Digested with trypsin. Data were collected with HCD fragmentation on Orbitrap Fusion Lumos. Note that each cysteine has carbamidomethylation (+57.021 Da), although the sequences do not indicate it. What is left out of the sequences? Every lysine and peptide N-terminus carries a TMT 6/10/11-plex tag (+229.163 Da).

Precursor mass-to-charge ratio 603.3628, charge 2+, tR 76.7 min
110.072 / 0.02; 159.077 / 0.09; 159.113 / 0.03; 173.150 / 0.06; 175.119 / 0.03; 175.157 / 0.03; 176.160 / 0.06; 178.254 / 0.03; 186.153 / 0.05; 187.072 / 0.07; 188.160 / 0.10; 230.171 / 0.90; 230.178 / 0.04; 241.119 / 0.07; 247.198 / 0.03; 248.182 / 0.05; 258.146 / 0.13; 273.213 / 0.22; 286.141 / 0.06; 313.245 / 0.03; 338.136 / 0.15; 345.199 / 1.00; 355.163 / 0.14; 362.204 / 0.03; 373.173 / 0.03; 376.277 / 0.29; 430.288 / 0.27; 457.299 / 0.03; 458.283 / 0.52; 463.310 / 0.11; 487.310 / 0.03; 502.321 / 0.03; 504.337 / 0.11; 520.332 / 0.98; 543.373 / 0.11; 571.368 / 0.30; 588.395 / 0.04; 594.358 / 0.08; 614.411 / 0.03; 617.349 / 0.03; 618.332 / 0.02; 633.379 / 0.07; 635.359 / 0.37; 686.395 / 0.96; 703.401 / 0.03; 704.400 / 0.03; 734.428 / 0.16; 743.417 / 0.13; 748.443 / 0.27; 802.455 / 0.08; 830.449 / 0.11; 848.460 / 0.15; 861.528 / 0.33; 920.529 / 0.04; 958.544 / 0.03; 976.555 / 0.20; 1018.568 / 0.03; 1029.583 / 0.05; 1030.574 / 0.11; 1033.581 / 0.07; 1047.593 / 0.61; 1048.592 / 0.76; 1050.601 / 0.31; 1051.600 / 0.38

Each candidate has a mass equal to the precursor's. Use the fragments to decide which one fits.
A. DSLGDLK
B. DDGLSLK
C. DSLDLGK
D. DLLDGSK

D, which is DLLDGSK. Ion matches (b and y): 4 for A, 4 for B, 4 for C and 12 for D.

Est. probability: 99%
Marked peaks: b(1) = 345.199 | y(3) = 520.332 | b(4) = 686.395 | tag ion = 230.171 | b(2) = 458.283 | y(4) = 635.359 | y(6) = 861.528 | b(3) = 571.368 | y(1) = 376.277 | y(5) = 748.443 | a(2) = 430.288 | b(5) = 743.417 | b(6) = 830.449 | a(3) = 543.373 | y(2) = 463.310 | p-H2O^2+ = 594.358 | a(6) = 802.455 | LDG internal = 286.141 | y(3)-H2O = 502.321 | LDGS internal = 373.173 | y(4)-H2O = 617.349 | y(4)-NH3 = 618.332